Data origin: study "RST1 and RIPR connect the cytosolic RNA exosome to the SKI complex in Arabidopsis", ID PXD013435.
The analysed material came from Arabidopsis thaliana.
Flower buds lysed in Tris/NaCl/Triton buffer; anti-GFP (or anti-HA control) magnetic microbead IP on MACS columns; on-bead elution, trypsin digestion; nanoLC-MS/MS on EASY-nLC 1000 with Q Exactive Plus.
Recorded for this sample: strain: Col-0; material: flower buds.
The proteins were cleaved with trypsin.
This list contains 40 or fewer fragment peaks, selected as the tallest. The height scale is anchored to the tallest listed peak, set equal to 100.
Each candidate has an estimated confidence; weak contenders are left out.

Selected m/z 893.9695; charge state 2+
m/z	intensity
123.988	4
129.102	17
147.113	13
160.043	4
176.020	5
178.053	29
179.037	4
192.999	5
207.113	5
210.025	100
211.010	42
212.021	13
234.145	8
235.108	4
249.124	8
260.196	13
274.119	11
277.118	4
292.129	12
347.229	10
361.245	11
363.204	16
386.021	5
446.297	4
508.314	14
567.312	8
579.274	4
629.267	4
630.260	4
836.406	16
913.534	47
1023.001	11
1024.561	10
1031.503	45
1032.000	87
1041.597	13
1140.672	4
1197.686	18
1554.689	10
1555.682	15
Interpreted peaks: y1-H2O 129.10; y1 147.11; y2 234.15; a2 249.12; b2 277.12; y3 347.23; y4 446.30; int PGELAV 567.31; b6-H2O 629.27; y9 913.53; y10-NH3 1024.56; y10 1041.60; y11 1140.67; y12 1197.69
Rank 1: EFANQGVQPGELAVISK
Probability: 0.99
Alternatives: nothing close
Formula: C79H127N21O26
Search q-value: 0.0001
Residues whose order the peaks leave open: E1-F2, A3-Q5, P9-A13